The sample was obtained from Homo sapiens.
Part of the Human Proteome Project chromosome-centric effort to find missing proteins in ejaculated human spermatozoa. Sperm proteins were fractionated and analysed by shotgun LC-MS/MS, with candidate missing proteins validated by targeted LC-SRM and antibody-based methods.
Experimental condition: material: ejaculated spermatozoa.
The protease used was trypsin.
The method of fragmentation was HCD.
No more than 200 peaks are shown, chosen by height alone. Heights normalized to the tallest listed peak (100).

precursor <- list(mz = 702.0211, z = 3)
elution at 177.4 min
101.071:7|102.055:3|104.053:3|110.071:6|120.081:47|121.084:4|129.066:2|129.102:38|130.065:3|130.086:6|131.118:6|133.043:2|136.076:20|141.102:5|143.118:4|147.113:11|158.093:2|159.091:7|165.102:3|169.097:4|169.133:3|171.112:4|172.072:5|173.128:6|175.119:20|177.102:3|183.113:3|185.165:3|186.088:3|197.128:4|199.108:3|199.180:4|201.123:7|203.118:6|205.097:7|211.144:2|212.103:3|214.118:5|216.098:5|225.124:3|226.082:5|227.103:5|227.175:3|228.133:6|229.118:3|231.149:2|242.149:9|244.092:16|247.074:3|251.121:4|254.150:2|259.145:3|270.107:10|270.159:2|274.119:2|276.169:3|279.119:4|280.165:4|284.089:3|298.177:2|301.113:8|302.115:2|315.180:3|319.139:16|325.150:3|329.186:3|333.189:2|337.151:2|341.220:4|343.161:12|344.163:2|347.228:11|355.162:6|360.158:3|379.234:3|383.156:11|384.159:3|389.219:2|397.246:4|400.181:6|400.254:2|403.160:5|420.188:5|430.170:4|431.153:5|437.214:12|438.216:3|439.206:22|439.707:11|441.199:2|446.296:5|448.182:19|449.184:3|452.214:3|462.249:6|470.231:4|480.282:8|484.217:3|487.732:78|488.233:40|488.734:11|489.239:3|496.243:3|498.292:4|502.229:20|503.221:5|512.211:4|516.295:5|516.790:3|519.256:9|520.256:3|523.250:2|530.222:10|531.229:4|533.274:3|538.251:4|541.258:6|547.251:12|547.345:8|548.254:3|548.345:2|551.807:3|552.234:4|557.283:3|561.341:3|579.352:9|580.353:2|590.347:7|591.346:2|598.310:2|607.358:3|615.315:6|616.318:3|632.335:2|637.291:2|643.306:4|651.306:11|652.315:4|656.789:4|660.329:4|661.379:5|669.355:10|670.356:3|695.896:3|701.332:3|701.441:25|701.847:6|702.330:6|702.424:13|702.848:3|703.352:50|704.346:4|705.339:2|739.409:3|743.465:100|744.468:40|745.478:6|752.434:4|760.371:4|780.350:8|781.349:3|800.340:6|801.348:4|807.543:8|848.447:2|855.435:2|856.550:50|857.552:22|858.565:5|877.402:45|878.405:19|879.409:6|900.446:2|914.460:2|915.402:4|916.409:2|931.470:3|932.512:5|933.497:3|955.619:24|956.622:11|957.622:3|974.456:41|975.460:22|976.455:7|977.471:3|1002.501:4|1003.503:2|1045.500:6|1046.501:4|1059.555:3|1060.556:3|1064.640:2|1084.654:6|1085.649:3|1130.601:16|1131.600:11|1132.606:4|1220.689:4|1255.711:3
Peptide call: KFWKPGDSLAPPEVDFDR
ID confidence: firm, 99%
Lower-ranked matches: none
Formula: C98H142N24O28
Theoretical neutral mass: 2103.0425 Da
Mass error: -0.5 ppm
Matched intensity: 33%
Bonds covered: 11 of 17
Protein match: UBX domain-containing protein 11 (UBXN11, Q5T124)
Residues: 182-199
Protein's organism: Homo sapiens
Precursor neutral mass: 2103.041 Da
Peaks accounted for: immonium E 102.055; immonium F 120.081; immonium F iso1 121.084; y1-NH3 158.093; immonium W 159.091; y1 175.119; b2-NH3 259.145; int PGD 270.107; b2 276.169; int LAPP 379.234; y3-NH3 420.188; y3 437.214; y3 iso1 438.216; y7^2 439.206; y7^2 iso1 439.707; int PEVD 441.199; b3 462.249; y8^2 487.732; y8^2 iso1 488.233; y8^2 iso2 488.734; y8^2 iso3 489.239; y9^2 523.250; int PPEVD 538.251; int PGDSLA 541.258; y4 552.234; b10-NH3^2 557.283; b4 590.347; b4 iso1 591.346; y5 651.306; y6 780.350; y6 iso1 781.349; y7 877.402; y7 iso1 878.405; y7 iso2 879.409; y8 974.456; y8 iso1 975.460; y8 iso2 976.455; y9 1045.500; y9 iso1 1046.501; b9 1059.555; b9 iso1 1060.556; b10 1130.601; b10 iso1 1131.600; b10 iso2 1132.606